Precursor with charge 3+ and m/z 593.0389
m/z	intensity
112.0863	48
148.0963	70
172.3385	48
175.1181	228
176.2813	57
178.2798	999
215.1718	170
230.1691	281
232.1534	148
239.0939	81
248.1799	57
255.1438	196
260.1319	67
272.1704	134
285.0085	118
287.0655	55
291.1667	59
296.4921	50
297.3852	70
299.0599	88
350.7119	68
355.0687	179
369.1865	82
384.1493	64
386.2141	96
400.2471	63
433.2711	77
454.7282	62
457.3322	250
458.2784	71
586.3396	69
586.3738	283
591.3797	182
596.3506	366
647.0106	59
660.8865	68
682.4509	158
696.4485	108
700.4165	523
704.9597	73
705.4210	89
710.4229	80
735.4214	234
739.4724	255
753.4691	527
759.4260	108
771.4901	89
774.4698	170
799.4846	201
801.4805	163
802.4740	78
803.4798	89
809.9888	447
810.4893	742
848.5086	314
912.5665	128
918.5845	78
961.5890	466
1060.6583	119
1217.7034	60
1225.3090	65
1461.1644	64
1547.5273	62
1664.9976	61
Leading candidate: [+229.1629]-KVENVLIRPINPR
Assignment confidence: 0.75
Close rivals: K[+229.1629]VENVLIRPINPR 0.25
The peaks do not settle the modification site.
Peak annotations under the best match:
112.0863	48	R-NH3 immonium
148.0963	70	?
172.3385	48	?
175.1181	228	y1+
176.2813	57	?
178.2798	999	?
215.1718	170	?
230.1691	281	tag ion
232.1534	148	?
239.0939	81	?
248.1799	57	?
255.1438	196	y2-NH3+
260.1319	67	?
272.1704	134	y2+
285.0085	118	?
287.0655	55	?
291.1667	59	?
296.4921	50	?
297.3852	70	?
299.0599	88	?
350.7119	68	b4++
355.0687	179	?
369.1865	82	y3-NH3+
384.1493	64	?
386.2141	96	y3+
400.2471	63	b5++
433.2711	77	y7++
454.7282	62	?
457.3322	250	b2+
458.2784	71	?
586.3396	69	?
586.3738	283	b3+
591.3797	182	b8++
596.3506	366	y5+
647.0106	59	?
660.8865	68	y11++
682.4509	158	?
696.4485	108	b10++
700.4165	523	b4+
704.9597	73	?
705.4210	89	?
710.4229	80	y12++
735.4214	234	y6-NH3+
739.4724	255	?
753.4691	527	b11++
759.4260	108	?
771.4901	89	a5+
774.4698	170	?
799.4846	201	b5+
801.4805	163	?
802.4740	78	?
803.4798	89	?
809.9888	447	?
810.4893	742	?
848.5086	314	y7-NH3+
912.5665	128	b6+
918.5845	78	?
961.5890	466	y8-NH3+
1060.6583	119	y9-NH3+
1217.7034	60	?
1225.3090	65	?
1461.1644	64	?
1547.5273	62	?
1664.9976	61	?

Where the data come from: Species listed for the study: Canis lupus familiaris and Angiostrongylus vasorum. Digestion protease: trypsin. The instrument was Orbitrap Fusion Lumos, and the fragmentation method was HCD.